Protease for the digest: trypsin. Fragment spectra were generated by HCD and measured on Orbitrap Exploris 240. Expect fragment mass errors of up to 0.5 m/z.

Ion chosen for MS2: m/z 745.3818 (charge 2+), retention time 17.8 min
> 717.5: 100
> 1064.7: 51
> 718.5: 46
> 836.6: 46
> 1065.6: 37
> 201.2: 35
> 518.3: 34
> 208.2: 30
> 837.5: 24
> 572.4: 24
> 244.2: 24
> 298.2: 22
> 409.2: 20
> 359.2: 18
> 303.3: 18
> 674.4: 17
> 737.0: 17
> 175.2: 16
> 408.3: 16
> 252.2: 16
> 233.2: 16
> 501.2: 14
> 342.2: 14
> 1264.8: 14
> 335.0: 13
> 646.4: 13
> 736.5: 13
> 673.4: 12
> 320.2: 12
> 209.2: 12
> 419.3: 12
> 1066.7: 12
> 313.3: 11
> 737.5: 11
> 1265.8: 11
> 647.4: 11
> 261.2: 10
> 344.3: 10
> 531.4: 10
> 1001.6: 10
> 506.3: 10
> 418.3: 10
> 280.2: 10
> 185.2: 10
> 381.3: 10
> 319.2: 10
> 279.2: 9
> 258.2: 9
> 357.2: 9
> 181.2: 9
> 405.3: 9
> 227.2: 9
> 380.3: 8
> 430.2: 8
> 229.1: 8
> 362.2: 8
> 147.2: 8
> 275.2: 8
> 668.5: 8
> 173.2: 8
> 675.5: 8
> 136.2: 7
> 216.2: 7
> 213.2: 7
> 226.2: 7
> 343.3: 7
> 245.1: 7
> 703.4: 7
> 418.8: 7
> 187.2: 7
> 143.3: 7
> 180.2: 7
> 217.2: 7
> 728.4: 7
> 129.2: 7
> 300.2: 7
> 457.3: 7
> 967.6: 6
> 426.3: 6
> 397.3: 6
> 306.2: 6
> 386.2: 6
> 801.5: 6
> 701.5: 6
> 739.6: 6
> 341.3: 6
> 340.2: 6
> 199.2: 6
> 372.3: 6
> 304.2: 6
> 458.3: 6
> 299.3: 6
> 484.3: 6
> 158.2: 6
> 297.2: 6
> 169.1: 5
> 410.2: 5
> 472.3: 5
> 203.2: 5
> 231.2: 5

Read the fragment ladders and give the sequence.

With a charge of 2+, the precursor at m/z 745.3818 amounts to 1488.749 Da as a neutral molecule.

Beginning at water plus a proton (19.018), read the y ions from the C-terminus:
y1 175.2: +156.2 = R
y3 319.2: +144.0 = a gap that may be G + S (this step gives no order)
y4 418.3: +99.1 = V
y5 531.4: +113.1 = L/I
y6 668.5: +137.1 = H
y7 739.6: +71.1 = A
y8 836.6: +97.0 = P
y9 967.6: +131.0 = M
y10 1064.7: +97.1 = P
y12 1264.8: +200.1 = a gap that may be A + E, or C + P, or L/I + S, or T + V (this step gives no order)
Delta (MH+ - last y): 225.0 = a gap that may be K/Q + P (this step gives no order)

The b ions, taken from the N-terminus, build up from a proton (1.007):
b2 226.2: +225.2 = a gap that may be K/Q + P (this step gives no order)
b3 297.2: +71.0 = A
b4 426.3: +129.1 = E

So far the sequence reads (225.2 Da)AEPMPAHLV(144.0 Da)R, with masses in place of the unread parts. L = Leu or Ile.

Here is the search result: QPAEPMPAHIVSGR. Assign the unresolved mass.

The gap of 225.2 is QP, calculated 225.111.
The gap of 144.0 is SG, calculated 144.053.
Peptide mass: 1488.751 Da (calculated).

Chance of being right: 99%
Matched peaks: 175.2 = y1+, 319.2 = y3+, 418.3 = y4+, 531.4 = y5+, 668.5 = y6+, 739.6 = y7+, 836.6 = y8+, 418.8 = y8++, 967.6 = y9+, 1064.7 = y10+, 1264.8 = y12+, 226.2 = b2+, 297.2 = b3+, 426.3 = b4+, 158.2 = y1-NH3+, 208.2 = b2-H2O+, 279.2 = b3-H2O+, 280.2 = b3-NH3+, 408.3 = b4-H2O+, 409.2 = b4-NH3+, 506.3 = b5-NH3+, 736.5 = precursor-H2O++, 410.2 = b4-NH3+ M+1, 837.5 = y8+ M+1, 1065.6 = y10+ M+1, 1265.8 = y12+ M+1